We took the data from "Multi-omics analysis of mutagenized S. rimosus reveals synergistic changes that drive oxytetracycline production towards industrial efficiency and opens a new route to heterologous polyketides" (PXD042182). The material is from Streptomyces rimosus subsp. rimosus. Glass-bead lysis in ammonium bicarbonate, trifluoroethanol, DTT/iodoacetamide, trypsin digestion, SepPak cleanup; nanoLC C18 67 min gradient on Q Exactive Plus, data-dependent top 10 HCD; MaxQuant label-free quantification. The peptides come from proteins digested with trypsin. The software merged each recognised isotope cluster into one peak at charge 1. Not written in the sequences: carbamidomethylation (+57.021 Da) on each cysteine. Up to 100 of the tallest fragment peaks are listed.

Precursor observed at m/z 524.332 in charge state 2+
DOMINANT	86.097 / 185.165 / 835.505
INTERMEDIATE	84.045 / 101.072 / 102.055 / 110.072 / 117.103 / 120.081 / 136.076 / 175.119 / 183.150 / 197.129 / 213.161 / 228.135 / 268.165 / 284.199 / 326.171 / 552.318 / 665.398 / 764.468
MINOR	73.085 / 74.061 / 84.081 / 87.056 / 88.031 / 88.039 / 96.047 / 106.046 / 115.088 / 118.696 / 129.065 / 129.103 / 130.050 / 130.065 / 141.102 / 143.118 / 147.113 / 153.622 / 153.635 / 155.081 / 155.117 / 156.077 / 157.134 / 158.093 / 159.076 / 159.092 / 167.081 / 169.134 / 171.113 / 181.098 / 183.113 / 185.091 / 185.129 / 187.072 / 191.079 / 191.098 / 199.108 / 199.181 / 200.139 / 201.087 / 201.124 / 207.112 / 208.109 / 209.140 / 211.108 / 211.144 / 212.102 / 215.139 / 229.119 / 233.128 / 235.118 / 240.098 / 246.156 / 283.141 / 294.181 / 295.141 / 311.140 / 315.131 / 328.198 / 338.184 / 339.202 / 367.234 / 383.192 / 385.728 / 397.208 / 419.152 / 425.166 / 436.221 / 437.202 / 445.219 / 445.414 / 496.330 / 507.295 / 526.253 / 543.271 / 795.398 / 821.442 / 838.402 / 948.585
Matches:
#1 VLAVLTYLR - 99%
Chemical formula: C50H86N12O12
Calculated mass: 1046.6488 Da
Share of listed intensity explained: 49%
Cleavages seen: 6 of 8
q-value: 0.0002
From protein: Oxygen regulatory protein NreC (nreC1, A0ABY3YYM8)
Order not fixed by the main ion series: T6-L8
Marked peaks: 74.061 (immonium T), 86.097 (immonium L/I), 136.076 (immonium Y), 143.118 (int AV-CO), 157.134 (int LA-CO), 158.093 (y1-NH3), 171.113 (int AV), 175.119 (y1), 185.129 (int LA), 185.165 (a2), 197.129 (int LT-H2O), 213.161 (b2), 215.139 (int LT), 284.199 (b3), 552.318 (y4), 665.398 (y5), 764.468 (y6), 835.505 (y7), 948.585 (y8)